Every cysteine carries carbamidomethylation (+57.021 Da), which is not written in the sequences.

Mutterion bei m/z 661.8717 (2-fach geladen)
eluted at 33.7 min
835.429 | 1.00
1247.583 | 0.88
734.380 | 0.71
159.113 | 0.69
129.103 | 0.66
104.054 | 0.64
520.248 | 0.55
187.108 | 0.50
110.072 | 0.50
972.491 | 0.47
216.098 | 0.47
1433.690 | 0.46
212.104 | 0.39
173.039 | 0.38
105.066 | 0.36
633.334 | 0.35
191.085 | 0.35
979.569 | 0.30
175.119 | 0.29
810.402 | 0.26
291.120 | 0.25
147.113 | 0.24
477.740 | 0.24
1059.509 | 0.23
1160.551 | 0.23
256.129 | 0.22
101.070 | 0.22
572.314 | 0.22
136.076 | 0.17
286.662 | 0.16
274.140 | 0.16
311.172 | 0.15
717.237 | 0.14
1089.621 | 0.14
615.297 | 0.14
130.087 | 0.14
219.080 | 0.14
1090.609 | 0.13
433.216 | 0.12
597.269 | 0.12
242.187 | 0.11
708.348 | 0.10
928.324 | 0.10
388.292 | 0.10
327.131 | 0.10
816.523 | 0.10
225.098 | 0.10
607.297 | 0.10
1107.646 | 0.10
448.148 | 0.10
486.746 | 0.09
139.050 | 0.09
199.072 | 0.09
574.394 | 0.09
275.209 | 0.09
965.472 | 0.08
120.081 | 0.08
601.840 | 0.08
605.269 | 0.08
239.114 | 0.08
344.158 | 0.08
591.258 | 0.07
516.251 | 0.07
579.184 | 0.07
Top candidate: SQQYEISVLKK
Probability: 0.90
Modifications: none
Theoretical neutral mass: 1321.7242 Da
Backbone bonds with an ion: 7 of 10
Observed mass: 1321.729 Da
Order not fixed by the main ion series: S1-Q2, E5-I6, S7-V8
Marked peaks: 101.07 -> Imm-Q, 129.10 -> y1-H2O, 130.09 -> y1-NH3, 136.08 -> Imm-Y, 147.11 -> y1, 199.07 -> b2-NH3, 216.10 -> b2, 275.21 -> y2, 327.13 -> b3-NH3, 344.16 -> b3, 388.29 -> y3, 574.39 -> y5, 816.52 -> y7, 1090.61 -> y9-NH3, 1107.65 -> y9

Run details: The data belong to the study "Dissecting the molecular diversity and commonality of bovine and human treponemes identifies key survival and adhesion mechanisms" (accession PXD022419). Protease: trypsin. Instrument used: Q Exactive.